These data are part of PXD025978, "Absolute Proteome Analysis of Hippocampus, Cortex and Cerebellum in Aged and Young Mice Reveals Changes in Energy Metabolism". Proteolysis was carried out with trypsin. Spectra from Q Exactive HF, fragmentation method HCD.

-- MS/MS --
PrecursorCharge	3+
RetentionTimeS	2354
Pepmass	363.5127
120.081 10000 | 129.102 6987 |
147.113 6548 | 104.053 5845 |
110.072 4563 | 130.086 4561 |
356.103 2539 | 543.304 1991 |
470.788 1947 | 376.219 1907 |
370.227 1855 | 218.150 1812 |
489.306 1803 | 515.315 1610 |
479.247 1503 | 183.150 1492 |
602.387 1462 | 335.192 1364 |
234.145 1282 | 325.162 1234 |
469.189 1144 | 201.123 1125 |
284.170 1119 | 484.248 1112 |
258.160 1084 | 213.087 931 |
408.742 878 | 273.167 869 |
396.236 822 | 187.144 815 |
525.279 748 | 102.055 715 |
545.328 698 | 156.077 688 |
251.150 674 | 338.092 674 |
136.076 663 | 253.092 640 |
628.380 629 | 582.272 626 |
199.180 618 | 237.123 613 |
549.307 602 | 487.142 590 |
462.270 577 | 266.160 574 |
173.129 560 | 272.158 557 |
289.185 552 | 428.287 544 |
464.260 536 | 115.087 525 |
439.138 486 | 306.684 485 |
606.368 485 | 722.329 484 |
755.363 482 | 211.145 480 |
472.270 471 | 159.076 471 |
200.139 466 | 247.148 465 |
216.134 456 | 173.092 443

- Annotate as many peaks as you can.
  y1 = 147.113, y2 = 218.150, y3 = 289.185, y4 = 376.219, y5 = 489.306, y6 = 602.387, y7++ = 370.227, y9++ = 479.247, b4 = 487.142, y1-H2O = 129.102, y1-NH3 = 130.086, y2-H2O = 200.139, y2-NH3 = 201.123, y3-NH3 = 272.158, internal CDH = 356.103, internal CDHL = 469.189, Imm-M = 104.053, Imm-H = 110.072

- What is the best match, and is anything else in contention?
  MCDHLISAAK
Reliability: near certain
Probably mixed in: FPRAAPLTSK, charge 3, m/z 363.21; its peaks: y2 = 234.145, y3 = 335.192, b4 = 472.270, b5 = 543.304, y5 = 545.328